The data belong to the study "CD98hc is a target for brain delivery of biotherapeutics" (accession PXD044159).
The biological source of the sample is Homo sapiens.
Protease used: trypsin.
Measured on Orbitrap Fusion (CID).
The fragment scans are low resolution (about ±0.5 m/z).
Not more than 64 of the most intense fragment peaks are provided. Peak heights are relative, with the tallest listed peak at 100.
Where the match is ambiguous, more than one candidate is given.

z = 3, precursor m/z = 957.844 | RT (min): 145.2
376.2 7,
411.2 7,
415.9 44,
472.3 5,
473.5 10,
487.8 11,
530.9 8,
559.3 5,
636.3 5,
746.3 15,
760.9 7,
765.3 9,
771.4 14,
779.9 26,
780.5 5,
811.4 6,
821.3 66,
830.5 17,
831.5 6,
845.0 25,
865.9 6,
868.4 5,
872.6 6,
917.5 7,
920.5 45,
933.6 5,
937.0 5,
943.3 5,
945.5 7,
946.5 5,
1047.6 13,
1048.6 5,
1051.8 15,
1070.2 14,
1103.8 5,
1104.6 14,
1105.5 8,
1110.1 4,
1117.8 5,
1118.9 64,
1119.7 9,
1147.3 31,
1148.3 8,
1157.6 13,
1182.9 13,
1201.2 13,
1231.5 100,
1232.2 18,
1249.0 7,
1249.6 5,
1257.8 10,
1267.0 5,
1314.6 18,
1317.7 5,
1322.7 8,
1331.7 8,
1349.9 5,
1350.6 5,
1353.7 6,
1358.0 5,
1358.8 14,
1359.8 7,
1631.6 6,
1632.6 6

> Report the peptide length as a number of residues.
The peptide is 23 residues long.

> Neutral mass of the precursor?
2870.510 Da. Working: subtract the proton mass 1.00728 from the m/z, then multiply by 3.

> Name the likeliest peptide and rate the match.
IPEAPAGPPSDFGLFLSDDDPK(tmt)K(tmt) [high, 99%]

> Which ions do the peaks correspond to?
y19++	1231.5
y19+++	821.3
y16++	1118.9
y12++	920.5
y3++ or b9++	415.9
y17++	1147.3
y20+++	845.0
y3 or b9	830.5
y16+++	746.3
y8-NH3	1358.8
y15++ or b21++	1070.2
y6-H2O	1157.6
y18++	1182.9
y4++	473.5
y20-H2O++	1257.8
y17+++	765.3
y21-NH3++ or y21-H2O++	1322.7
y5++	530.9
y1	376.2
b4	411.2
y8-NH3 isotope	1359.8
b22++	1249.0
b10	917.5
y4	945.5
b14	1349.9
b7	636.3
y20++	1267.0